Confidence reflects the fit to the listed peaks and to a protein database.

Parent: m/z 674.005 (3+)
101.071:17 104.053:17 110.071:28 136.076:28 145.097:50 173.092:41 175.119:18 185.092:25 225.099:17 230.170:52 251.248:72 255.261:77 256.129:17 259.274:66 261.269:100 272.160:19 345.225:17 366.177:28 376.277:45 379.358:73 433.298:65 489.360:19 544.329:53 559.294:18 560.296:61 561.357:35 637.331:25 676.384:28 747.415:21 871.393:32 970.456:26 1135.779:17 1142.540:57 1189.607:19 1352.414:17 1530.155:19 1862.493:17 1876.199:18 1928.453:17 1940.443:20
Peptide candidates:
1. TAVIDHLNYDMADQGK[TMT6plex]	99%
PTMs: a TMT 6/10/11-plex tag on K16
Molecular formula: C84[13C]4H139N22[15N]O29S
Theoretical neutral mass: 2018.9934 Da
Explained intensity: 44%
Backbone bonds with an ion: 9 of 15
Neutral mass: 2018.993 Da
Annotated peaks:
376.277 → y1
433.298 → y2
561.357 → y3
676.384 → y4
747.415 → y5
173.092 → b2
272.160 → b3
637.331 → b6
1142.540 → b10
544.329 → y3-NH3
145.097 → a2
366.177 → internal IDH
101.071 → Q immonium
104.053 → M immonium
110.071 → H immonium
136.076 → Y immonium
230.170 → cleaved tag

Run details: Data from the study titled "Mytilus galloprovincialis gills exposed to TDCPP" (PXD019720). Organism of origin: Mytilus galloprovincialis. Recorded for this sample: run type: fraction series; material: gills; mixed conditions: control, solvent control (acetone) and TDCPP 10 µg/L at 7 and 28 days; extract: high pH reversed-phase peptide fraction; fraction: fraction 2. The protease here was trypsin. Instrument = LTQ Orbitrap Elite.